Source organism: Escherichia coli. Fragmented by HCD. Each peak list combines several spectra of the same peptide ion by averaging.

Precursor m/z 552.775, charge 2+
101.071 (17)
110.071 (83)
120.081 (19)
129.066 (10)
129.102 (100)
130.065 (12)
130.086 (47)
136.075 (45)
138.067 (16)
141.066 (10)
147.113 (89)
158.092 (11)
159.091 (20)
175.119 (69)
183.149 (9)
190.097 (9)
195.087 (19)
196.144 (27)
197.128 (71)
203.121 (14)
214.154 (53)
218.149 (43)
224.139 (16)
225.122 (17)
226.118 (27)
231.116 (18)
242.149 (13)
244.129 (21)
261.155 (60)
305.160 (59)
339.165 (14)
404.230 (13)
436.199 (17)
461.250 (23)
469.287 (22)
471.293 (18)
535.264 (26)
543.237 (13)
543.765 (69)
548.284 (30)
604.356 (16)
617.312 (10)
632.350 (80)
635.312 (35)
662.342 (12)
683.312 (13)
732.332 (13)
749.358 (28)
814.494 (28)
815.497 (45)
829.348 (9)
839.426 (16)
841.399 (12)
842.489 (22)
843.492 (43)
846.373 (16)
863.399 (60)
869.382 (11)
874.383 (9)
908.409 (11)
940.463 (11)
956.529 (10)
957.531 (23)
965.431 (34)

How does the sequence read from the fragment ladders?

With m/z 552.775 and charge 2+, the precursor has a neutral mass of 1103.535 Da.

Start at 19.018 (water plus a proton) and follow the y series from the C-terminus:
y1 147.113: +128.095 = K
y2 218.149: +71.036 = A
y3 404.230: +186.081 = W
y4 461.250: +57.020 = G
y5 548.284: +87.034 = S
y6 635.312: +87.028 = S
y7 749.358: +114.046 = N
y8 863.399: +114.041 = N
The gap from the last y ion to the whole peptide (MH+) is 241.14, which corresponds to a mass that would fit L/I + Q

That gives [241.14 Da]NNSSGWAK; these steps do not settle the rest.

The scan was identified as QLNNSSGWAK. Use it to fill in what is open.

241.14 = QL (calculated 241.143)
The peptide's calculated mass is 1103.536 Da.

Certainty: 99%
Labelled peaks: y1 (147.113); y2 (218.149); y3 (404.230); y4 (461.250); y5 (548.284); y6 (635.312); y7 (749.358); y8 (863.399); b2 (242.149); y1-H2O (129.102); y1-NH3 (130.086); y7-NH3 (732.332); y8-NH3 (846.373); b2-H2O (224.139); b2-NH3 (225.122); b3-NH3 (339.165); b7-H2O (683.312); b8-H2O (869.382); a1 (101.071); a2 (214.154); p-H2O 2+ (543.765); immonium W (159.091)